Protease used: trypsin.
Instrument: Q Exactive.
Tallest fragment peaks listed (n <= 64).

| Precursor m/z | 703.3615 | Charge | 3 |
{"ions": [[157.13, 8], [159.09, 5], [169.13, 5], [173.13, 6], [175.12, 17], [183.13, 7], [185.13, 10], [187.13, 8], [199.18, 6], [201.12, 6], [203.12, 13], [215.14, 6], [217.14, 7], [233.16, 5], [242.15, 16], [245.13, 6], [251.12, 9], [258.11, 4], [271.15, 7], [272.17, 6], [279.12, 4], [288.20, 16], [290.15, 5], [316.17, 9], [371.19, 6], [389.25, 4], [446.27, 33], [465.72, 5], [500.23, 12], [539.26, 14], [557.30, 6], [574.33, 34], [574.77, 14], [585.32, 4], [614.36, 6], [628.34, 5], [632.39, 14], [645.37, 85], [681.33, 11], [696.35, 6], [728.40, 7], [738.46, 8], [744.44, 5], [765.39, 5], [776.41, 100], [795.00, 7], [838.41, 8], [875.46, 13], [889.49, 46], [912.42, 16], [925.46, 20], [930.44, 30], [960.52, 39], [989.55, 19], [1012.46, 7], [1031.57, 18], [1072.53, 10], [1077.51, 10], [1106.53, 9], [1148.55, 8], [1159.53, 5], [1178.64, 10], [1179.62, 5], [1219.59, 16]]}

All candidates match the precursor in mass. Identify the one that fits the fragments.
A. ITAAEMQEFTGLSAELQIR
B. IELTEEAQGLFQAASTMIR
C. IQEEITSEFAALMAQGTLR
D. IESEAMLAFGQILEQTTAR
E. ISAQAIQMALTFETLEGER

C - IQEEITSEFAALMAQGTLR. Matched b and y ions per candidate: 3 for A, 2 for B, 18 for C, 1 for D and 2 for E.

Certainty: 99%
Matched peaks: 175.12 [y1], 288.20 [y2], 389.25 [y3], 446.27 [y4], 574.33 [y5], 645.37 [y6], 776.41 [y7], 889.49 [y8], 960.52 [y9], 1031.57 [y10], 1178.64 [y11], 242.15 [b2], 371.19 [b3], 500.23 [b4], 930.44 [b8], 1077.51 [b9], 1148.55 [b10], 1219.59 [b11], 557.30 [y5-NH3], 628.34 [y6-NH3], 925.46 [y17-NH3 2+], 696.35 [b6-H2O], 912.42 [b8-H2O], 157.13 [internal-AL-CO], 185.13 [internal-AL], 215.14 [internal-IT], 217.14 [internal-LM-CO], 245.13 [internal-LM], 258.11 [internal-QE], 290.15 [internal-FAA], 316.17 [internal-ALM]